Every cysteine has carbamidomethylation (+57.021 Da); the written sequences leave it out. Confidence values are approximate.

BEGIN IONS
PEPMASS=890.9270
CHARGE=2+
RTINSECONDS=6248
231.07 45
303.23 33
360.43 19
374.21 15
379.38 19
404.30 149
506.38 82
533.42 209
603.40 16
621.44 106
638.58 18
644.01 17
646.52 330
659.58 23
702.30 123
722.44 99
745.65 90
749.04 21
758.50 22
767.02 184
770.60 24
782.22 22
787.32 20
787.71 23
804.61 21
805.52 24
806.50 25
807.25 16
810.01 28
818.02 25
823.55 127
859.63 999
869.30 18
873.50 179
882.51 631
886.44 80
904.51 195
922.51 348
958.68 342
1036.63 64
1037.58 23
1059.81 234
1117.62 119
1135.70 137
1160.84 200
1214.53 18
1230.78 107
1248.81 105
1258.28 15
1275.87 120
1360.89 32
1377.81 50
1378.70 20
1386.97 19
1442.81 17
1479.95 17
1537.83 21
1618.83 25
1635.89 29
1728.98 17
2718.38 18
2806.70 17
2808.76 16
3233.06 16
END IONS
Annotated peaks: y(3)+ (303.23) | y(4)+ (404.30) | b(4)+ (506.38) | y(5)+ (533.42) | b(5)-H2O+ (603.40) | b(5)+ (621.44) | y(6)+ (646.52) | y(13)++ (702.30) | b(6)+ (722.44) | y(7)+ (745.65) | y(14)++ (767.02) | b(7)-H2O+ (805.52) | b(7)-NH3+ (806.50) | b(7)+ (823.55) | y(8)+ (859.63) | b(8)-H2O+ (904.51) | b(8)+ (922.51) | y(9)+ (958.68) | b(9)+ (1036.63) | b(9)+ isotope (1037.58) | y(10)+ (1059.81) | b(10)-H2O+ (1117.62) | b(10)+ (1135.70) | y(11)+ (1160.84) | b(11)-H2O+ (1230.78) | b(11)+ (1248.81) | y(12)+ (1275.87) | b(12)-NH3+ (1360.89) | b(12)+ (1377.81) | b(12)+ isotope (1378.70)
Likeliest peptide: FTEQDTTVNVLETGVK
Confidence: 99%
Calculated monoisotopic mass: 1779.8891 Da | Precursor mass error: -27.8 ppm | Bonds covered: 12 of 15 | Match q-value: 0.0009 | Protein: ATP synthase subunit beta (atpD, A0A975B4D3) | Residues: 124-139 | Protein's organism: Desulfonema limicola | Measured neutral mass: 1779.839 Da | Order not shown by the fragments: F1-T2, G14-K16

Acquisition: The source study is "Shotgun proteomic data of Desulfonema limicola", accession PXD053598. Species of origin: Desulfonema limicola str. Jadebusen. Conditions of this sample: strain: Jadebusen; material: cells; extract: whole-cell urea/thiourea lysate, tryptic in-solution digest (shotgun). Proteins were proteolysed with trypsin. MS/MS acquired on Bruker Daltonics amaZon series. Fragment m/z values are accurate only to about 0.5.